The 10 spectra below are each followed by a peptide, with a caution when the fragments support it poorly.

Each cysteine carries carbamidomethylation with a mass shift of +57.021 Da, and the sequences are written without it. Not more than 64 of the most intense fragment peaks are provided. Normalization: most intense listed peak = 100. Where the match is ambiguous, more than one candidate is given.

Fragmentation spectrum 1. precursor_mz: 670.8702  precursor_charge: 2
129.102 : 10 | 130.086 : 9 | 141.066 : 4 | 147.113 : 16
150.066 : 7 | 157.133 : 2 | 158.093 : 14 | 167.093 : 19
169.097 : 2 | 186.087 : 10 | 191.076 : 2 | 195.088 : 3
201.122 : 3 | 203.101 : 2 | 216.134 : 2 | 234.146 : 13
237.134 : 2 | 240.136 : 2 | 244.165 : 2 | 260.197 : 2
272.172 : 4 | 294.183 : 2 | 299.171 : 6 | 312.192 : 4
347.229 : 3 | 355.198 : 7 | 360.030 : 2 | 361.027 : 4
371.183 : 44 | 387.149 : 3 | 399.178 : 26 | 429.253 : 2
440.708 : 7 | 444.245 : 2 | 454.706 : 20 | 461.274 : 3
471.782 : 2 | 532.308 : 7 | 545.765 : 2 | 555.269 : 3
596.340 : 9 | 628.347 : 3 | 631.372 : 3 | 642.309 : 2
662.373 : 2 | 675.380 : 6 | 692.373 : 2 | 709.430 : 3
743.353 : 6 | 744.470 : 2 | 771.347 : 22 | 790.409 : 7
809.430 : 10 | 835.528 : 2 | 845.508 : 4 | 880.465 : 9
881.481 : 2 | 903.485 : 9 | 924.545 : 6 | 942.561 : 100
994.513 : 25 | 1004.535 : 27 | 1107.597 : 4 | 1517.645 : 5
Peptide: GFGHPTLVANLSK
Match probability: 99%
Precursor error: +0.8 ppm; Share of listed intensity explained: 68%; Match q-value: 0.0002; Protein: Kynurenine--oxoglutarate transaminase 3 isoform X1 (LOC113494548, A0A7E5VKD2)
Fragment ions: {"129.10": "y1-H2O", "130.09": "y1-NH3", "147.11": "y1", "158.09": "internal-AN-CO", "167.09": "internal-GH-CO", "186.09": "internal-AN", "195.09": "internal-GH", "201.12": "internal-LS", "216.13": "y2-H2O", "234.15": "y2", "294.18": "internal-PTL-H2O", "299.17": "internal-ANL", "312.19": "internal-PTL", "347.23": "y3", "371.18": "a4", "399.18": "b4", "444.25": "y4-NH3", "461.27": "y4", "471.78": "y9++", "532.31": "y5", "596.34": "internal-PTLVAN", "631.37": "y6", "744.47": "y7", "809.43": "b8", "845.51": "y8", "880.47": "b9", "924.55": "y9-H2O", "942.56": "y9", "994.51": "b10", "1107.60": "b11"}

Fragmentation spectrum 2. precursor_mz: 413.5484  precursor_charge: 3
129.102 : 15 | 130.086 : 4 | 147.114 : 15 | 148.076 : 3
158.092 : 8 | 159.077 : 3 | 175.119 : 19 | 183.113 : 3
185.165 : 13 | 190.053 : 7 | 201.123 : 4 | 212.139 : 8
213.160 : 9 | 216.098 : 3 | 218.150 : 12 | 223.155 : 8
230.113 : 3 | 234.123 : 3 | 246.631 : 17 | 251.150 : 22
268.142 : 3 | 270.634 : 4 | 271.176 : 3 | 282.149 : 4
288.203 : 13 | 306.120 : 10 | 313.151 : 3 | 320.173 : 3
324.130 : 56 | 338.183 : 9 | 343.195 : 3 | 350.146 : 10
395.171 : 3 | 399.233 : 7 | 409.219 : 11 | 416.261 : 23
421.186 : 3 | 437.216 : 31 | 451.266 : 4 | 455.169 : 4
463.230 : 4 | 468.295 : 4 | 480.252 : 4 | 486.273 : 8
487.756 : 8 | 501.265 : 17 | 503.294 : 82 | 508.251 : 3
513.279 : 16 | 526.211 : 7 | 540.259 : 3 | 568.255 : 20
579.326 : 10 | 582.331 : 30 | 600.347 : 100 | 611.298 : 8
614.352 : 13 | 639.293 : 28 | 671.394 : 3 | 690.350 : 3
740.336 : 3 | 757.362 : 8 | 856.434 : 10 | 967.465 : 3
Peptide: GEHIMAPSQLR
Match probability: 99%
Precursor error: -0.3 ppm; Share of listed intensity explained: 63%; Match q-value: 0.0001
Fragment ions: {"158.09": "y1-NH3", "159.08": "a2", "175.12": "y1", "216.10": "internal-SQ", "223.16": "internal-HI-CO", "251.15": "internal-HI", "271.18": "y2-NH3", "288.20": "y2", "306.12": "b3-H2O", "313.15": "internal-PSQ", "324.13": "b3", "399.23": "y3-NH3", "409.22": "a4", "416.26": "y3", "437.22": "b4", "503.29": "y4", "540.26": "a5", "568.26": "b5", "582.33": "y5-H2O", "600.35": "y5", "611.30": "a6", "639.29": "b6"}

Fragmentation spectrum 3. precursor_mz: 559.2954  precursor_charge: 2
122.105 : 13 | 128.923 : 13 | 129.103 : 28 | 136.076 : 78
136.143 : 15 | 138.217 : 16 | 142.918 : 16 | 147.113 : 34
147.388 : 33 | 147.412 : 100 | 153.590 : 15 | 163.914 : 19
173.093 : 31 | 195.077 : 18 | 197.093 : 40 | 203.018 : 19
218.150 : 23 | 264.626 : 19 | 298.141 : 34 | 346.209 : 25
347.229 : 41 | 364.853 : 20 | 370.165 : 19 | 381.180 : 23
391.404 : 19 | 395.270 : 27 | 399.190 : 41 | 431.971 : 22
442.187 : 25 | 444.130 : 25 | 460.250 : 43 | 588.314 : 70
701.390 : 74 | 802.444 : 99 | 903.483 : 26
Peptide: [+42.0106]-TATTLQNQAK
Match probability: 99%
Precursor error: -1.1 ppm; Share of listed intensity explained: 49%; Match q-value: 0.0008; Protein: Cyclin-L1-like (LOC113493744, A0A7E5VGU7)
Fragment ions: {"129.10": "y1-H2O", "147.11": "y1", "173.09": "internal-AT", "197.09": "b2-H2O", "218.15": "y2", "298.14": "b3-H2O", "346.21": "y3", "399.19": "b4-H2O", "460.25": "y4", "588.31": "y5", "701.39": "y6", "802.44": "y7", "903.48": "y8"}

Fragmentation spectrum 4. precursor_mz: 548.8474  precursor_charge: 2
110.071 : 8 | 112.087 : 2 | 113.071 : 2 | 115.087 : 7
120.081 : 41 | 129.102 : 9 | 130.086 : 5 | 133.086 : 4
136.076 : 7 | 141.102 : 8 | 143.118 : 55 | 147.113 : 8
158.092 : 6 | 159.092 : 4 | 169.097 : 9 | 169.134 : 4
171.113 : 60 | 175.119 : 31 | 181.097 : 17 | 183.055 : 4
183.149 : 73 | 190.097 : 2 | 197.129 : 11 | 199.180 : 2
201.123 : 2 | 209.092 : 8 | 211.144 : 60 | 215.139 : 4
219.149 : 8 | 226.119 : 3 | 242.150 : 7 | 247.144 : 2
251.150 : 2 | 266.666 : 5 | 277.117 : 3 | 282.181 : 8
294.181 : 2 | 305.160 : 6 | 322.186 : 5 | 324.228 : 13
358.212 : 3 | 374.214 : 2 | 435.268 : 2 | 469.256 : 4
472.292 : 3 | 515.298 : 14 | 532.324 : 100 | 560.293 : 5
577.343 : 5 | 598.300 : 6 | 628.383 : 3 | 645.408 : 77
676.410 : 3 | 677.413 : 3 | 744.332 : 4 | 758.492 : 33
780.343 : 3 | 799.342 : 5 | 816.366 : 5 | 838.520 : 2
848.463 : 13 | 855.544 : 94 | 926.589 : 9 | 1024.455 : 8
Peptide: GLAPILPLFR
Match probability: 50%
Runners-up: GIAPILPLFR, 50%
Mass alone cannot separate the I and L versions.
Fragment ions for the leading candidate: {"112.09": "imm(R-NH3)", "120.08": "imm(F)", "141.10": "internal-AP-CO", "143.12": "a2", "158.09": "y1-NH3", "169.10": "internal-AP", "171.11": "b2", "175.12": "y1", "183.15": "internal-PI-CO", "211.14": "internal-PI", "242.15": "b3", "282.18": "internal-LAP", "305.16": "y2-NH3", "322.19": "y2", "324.23": "internal-PIL", "358.21": "internal-PLF", "435.27": "y3", "515.30": "y4-NH3", "532.32": "y4", "628.38": "y5-NH3", "645.41": "y5", "758.49": "y6", "838.52": "y7-NH3", "855.54": "y7", "926.59": "y8"}

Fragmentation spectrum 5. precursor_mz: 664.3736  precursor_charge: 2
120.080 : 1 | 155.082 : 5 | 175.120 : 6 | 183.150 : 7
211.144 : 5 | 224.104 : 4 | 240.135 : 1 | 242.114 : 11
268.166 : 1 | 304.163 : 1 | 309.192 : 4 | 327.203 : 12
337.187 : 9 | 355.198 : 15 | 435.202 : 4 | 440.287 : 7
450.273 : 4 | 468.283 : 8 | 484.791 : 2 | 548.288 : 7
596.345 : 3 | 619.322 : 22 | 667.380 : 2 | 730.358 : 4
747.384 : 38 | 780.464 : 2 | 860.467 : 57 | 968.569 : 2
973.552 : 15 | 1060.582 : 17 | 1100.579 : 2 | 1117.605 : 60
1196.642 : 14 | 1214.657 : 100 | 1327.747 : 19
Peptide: IPGSILQALMER
Match probability: 99%
Precursor error: -0.2 ppm; Share of listed intensity explained: 97%; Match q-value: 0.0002; Protein: Transmembrane protein 68 isoform X1 (LOC113494290, A0A7E5VJ55)
Fragment ions: {"155.08": "internal-PG", "175.12": "y1", "183.15": "a2", "211.14": "b2", "224.10": "internal-PGS-H2O", "242.11": "internal-PGS", "268.17": "b3", "304.16": "y2", "327.20": "a4", "337.19": "b4-H2O", "355.20": "b4", "435.20": "y3", "440.29": "a5", "450.27": "b5-H2O", "468.28": "b5", "548.29": "y4", "596.35": "internal-PGSILQ", "619.32": "y5", "730.36": "y6-NH3", "747.38": "y6", "780.46": "b8", "860.47": "y7", "973.55": "y8", "1060.58": "y9", "1100.58": "y10-NH3", "1117.61": "y10", "1196.64": "y11-H2O", "1214.66": "y11", "1327.75": "parent"}

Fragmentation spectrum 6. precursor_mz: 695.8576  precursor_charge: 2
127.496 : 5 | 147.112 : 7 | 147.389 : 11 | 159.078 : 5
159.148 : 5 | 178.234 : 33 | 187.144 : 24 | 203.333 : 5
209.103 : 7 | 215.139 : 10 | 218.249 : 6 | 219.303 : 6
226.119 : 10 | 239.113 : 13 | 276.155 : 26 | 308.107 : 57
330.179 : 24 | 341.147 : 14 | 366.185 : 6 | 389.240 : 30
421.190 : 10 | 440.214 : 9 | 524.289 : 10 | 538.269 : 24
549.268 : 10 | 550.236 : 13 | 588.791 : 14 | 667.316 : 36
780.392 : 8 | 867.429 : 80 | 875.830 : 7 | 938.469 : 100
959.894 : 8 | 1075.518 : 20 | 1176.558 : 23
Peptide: TITHASIGNAYSR
Match probability: 99%
Precursor error: +0.4 ppm; Share of listed intensity explained: 55%; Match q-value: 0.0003; Protein: Leucine-rich PPR motif-containing protein, mitochondrial (LOC113497831, A0A7E5VYJ3)
Fragment ions: {"159.08": "internal-AS", "187.14": "a2", "209.10": "internal-HA", "215.14": "b2", "239.11": "internal-TH", "524.29": "b5", "538.27": "y10++", "588.79": "y11++", "667.32": "y6", "780.39": "y7", "867.43": "y8", "938.47": "y9", "1075.52": "y10", "1176.56": "y11"}

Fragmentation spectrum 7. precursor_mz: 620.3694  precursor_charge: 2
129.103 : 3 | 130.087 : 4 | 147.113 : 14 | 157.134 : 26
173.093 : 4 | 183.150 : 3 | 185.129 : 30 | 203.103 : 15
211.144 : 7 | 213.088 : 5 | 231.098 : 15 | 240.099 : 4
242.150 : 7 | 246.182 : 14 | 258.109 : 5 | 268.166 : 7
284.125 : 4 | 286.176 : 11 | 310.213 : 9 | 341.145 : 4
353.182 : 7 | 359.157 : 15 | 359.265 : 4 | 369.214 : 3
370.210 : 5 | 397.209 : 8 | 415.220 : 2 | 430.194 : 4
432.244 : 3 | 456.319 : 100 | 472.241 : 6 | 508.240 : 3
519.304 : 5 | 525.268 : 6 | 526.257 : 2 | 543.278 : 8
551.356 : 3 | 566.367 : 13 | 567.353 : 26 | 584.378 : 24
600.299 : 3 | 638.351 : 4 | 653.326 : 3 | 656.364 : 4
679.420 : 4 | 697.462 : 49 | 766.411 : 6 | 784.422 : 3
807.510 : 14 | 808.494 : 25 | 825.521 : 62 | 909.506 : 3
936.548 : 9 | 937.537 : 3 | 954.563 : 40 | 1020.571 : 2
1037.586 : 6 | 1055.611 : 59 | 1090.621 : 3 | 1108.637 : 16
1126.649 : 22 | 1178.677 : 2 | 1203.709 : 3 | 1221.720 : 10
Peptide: LATEQIQPLVK
Match probability: 99%
Precursor error: +0.7 ppm; Share of listed intensity explained: 89%; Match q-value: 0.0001; Protein: Short/branched chain specific acyl-CoA dehydrogenase, mitochondrial (LOC113505313, A0A7E5WSI0)
Fragment ions: {"129.10": "y1-H2O", "130.09": "y1-NH3", "147.11": "y1", "157.13": "a2", "173.09": "internal-AT", "183.15": "internal-PL-CO", "185.13": "b2", "203.10": "internal-TE-CO", "211.14": "internal-PL", "213.09": "internal-TE-H2O", "231.10": "internal-TE", "240.10": "internal-EQ-H2O", "242.15": "internal-QI", "246.18": "y2", "258.11": "internal-EQ", "268.17": "b3-H2O", "286.18": "b3", "310.21": "internal-PLV", "341.15": "internal-TEQ-H2O", "359.16": "internal-TEQ", "359.27": "y3", "370.21": "internal-QIQ", "397.21": "b4-H2O", "415.22": "b4", "430.19": "internal-ATEQ", "456.32": "y4", "472.24": "internal-TEQI", "519.30": "y9-H2O++", "525.27": "b5-H2O", "526.26": "b5-NH3", "543.28": "b5", "567.35": "y5-NH3", "584.38": "y5", "638.35": "b6-H2O", "656.36": "b6", "697.46": "y6", "766.41": "b7-H2O", "784.42": "b7", "808.49": "y7-NH3", "825.52": "y7", "936.55": "y8-H2O", "937.54": "y8-NH3", "954.56": "y8", "1055.61": "y9", "1108.64": "y10-H2O", "1126.65": "y10"}

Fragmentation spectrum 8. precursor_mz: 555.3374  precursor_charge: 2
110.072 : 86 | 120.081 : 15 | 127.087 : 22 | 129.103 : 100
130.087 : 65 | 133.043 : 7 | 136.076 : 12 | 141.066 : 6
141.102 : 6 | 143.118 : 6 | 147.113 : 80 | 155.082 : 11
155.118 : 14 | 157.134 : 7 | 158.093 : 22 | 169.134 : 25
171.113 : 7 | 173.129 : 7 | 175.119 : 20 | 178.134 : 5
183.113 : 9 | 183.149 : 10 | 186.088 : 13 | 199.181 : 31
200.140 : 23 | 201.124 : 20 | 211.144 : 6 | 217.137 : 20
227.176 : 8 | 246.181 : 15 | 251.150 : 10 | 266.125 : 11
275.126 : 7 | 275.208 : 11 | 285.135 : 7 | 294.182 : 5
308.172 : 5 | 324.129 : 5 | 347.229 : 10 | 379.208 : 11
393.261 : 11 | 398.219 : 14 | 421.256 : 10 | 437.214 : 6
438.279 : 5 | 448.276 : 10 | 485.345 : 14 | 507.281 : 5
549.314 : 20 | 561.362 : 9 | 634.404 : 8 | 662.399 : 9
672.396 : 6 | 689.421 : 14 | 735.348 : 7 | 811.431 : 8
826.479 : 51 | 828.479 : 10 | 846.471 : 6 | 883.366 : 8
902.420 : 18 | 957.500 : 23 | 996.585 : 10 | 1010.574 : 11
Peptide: LGLHQITTVK
Match probability: 99%
Precursor error: -0.2 ppm; Share of listed intensity explained: 52%; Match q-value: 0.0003
Fragment ions: {"110.07": "imm(H)", "129.10": "y1-H2O", "130.09": "y1-NH3", "143.12": "a2", "147.11": "y1", "171.11": "b2", "246.18": "y2", "308.17": "internal-GLH", "347.23": "y3", "379.21": "internal-LHQ", "393.26": "a4", "421.26": "b4", "448.28": "y4", "549.31": "b5", "561.36": "y5", "634.40": "a6", "662.40": "b6", "672.40": "y6-NH3", "689.42": "y6", "826.48": "y7", "996.59": "y9"}

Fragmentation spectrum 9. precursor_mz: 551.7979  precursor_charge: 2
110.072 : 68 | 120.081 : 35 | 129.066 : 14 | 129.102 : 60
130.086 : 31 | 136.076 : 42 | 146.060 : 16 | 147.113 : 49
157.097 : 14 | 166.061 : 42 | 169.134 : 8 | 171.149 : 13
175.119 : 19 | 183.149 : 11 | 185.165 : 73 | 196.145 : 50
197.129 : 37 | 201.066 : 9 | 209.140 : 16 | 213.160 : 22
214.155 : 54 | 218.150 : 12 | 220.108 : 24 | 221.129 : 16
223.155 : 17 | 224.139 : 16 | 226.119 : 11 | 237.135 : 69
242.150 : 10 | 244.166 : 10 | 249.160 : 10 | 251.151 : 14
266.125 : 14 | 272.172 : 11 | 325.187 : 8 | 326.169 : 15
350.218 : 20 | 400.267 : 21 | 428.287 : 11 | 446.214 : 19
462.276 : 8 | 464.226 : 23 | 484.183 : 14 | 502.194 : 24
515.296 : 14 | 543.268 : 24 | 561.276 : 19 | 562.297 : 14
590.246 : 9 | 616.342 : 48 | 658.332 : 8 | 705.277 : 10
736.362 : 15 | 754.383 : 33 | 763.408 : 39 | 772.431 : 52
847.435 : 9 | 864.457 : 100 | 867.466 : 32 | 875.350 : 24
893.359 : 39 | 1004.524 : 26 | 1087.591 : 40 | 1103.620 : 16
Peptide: VHIYESNLK
Match probability: 85%
Precursor error: -0.6 ppm; Share of listed intensity explained: 22%; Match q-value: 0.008
Fragment ions: {"110.07": "imm(H)", "129.10": "y1-H2O", "130.09": "y1-NH3", "136.08": "imm(Y)", "147.11": "y1", "209.14": "a2", "237.14": "b2", "350.22": "b3", "736.36": "y6-NH3"}

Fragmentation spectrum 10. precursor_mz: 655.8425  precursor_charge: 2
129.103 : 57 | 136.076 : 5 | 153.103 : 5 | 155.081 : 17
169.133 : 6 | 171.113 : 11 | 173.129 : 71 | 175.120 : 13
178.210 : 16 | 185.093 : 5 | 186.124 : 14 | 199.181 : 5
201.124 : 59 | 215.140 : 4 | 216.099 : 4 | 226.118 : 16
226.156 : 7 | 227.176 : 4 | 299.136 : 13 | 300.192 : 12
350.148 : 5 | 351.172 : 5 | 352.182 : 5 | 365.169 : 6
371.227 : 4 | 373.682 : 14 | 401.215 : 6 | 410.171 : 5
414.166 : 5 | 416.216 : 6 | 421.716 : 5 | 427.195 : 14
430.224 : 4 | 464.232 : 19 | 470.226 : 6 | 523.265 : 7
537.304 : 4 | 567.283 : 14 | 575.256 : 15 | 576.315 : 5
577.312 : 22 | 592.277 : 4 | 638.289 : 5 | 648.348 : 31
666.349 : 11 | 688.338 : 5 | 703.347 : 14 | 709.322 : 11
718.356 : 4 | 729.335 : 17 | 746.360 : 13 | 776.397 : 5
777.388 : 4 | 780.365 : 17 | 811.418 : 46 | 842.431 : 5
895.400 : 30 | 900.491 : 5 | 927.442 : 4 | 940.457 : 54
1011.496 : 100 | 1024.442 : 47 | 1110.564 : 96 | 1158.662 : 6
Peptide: TVVAEYAIAMSR
Match probability: 99%
Precursor error: +0.3 ppm; Share of listed intensity explained: 52%; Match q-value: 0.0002
Fragment ions: {"136.08": "imm(Y)", "171.11": "internal-VA", "173.13": "a2", "175.12": "y1", "201.12": "b2", "300.19": "b3", "371.23": "b4", "464.23": "y4", "577.31": "y5", "648.35": "y6", "811.42": "y7", "900.49": "b9-H2O", "940.46": "y8", "1011.50": "y9", "1110.56": "y10"}

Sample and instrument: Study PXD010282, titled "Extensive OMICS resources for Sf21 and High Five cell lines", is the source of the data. Organisms in this study: Spodoptera frugiperda and Trichoplusia ni. Peptides were generated by digestion with trypsin. Fragments with a clear isotope pattern were recalculated as singly charged ions.